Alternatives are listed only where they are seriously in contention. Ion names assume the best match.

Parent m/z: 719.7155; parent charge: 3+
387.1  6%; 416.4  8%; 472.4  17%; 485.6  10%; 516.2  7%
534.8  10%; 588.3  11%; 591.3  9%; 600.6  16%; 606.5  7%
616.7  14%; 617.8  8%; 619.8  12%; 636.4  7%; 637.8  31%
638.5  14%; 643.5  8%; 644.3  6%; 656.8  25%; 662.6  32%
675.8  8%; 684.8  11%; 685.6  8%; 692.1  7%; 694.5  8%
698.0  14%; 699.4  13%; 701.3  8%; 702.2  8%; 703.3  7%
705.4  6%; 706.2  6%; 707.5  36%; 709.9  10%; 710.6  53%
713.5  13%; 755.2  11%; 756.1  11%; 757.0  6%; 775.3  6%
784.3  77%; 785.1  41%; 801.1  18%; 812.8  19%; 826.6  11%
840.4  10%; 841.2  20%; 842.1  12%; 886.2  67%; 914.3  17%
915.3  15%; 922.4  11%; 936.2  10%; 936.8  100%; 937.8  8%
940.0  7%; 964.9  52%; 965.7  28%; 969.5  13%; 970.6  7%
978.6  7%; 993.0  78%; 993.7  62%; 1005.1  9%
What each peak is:
969.5 → y9
534.8 → y10 2+ +V
755.2 → y14 2+
812.8 → y15 2+ +D
886.2 → y16 2+ +F
936.8 → y17 2+ +T
993.0 → y18 2+ +L
662.6 → y18 3+
387.1 → b4
643.5 → b12 2+
591.3 → y11 2+ or y16 3+
970.6 → y9 13C
Proposed peptide: TALTFDDVLLVPAHSTTMPK (prob. 0.90)
PTMs: none
Calculated mass: 2156.1187 Da
Precursor error: +2.7 ppm
Bonds covered: 8 of 19
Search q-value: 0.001
Observed mass: 2156.125 Da
Order not fixed by the main ion series: T1-A2, D7-L10, A13-K20

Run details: The study covers Bathymodiolus thermophilus and Bathymodiolus azoricus. The sample was digested using trypsin. Expect fragment mass errors of up to 0.5 m/z.